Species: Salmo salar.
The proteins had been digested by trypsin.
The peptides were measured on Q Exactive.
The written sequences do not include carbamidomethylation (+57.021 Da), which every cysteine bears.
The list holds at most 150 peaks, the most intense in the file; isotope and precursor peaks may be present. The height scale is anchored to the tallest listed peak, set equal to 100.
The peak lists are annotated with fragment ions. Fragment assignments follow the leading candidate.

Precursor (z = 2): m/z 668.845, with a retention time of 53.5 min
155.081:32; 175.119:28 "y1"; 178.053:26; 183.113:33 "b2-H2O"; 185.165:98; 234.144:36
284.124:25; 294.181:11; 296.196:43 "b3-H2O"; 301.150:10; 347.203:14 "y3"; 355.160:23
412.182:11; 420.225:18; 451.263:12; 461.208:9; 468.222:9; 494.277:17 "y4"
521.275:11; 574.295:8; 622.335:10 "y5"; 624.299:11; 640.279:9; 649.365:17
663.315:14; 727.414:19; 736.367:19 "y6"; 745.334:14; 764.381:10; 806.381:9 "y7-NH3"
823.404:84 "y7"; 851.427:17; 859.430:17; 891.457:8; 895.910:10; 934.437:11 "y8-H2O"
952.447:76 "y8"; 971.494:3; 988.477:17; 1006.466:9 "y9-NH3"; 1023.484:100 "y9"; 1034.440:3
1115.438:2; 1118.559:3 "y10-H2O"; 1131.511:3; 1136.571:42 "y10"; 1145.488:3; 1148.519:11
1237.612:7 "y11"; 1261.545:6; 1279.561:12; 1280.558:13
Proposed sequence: VTLAESNQFTAR
Confidence in the match: almost certain
Chemical formula: C57H93N17O20 | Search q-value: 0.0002 | Order not shown by the fragments: T10-A11